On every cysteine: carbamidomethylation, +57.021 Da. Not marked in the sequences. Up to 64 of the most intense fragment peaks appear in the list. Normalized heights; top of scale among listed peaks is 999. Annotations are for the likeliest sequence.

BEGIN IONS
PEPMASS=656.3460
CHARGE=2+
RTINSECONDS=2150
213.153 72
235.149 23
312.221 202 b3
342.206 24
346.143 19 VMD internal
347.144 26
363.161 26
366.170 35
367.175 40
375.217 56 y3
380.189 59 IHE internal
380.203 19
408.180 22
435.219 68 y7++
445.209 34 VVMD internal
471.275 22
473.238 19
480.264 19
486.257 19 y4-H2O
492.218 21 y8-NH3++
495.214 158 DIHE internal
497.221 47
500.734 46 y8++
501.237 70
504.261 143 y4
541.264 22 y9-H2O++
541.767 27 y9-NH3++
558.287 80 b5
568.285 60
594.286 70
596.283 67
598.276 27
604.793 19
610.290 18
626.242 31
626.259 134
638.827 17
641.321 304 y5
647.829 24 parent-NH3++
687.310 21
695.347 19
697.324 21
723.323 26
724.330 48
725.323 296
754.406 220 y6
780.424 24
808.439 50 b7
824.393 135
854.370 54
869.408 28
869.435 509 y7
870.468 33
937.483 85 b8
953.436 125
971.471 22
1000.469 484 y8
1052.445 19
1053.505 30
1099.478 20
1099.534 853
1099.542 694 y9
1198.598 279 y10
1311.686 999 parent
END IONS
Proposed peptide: LVVMDIHEVEK
Assignment confidence: 99%
Modified residues: none | Chemical formula: C58H98N14O18S | Precursor neutral mass: 1310.677 Da

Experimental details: Peptides were produced with trypsin as the protease.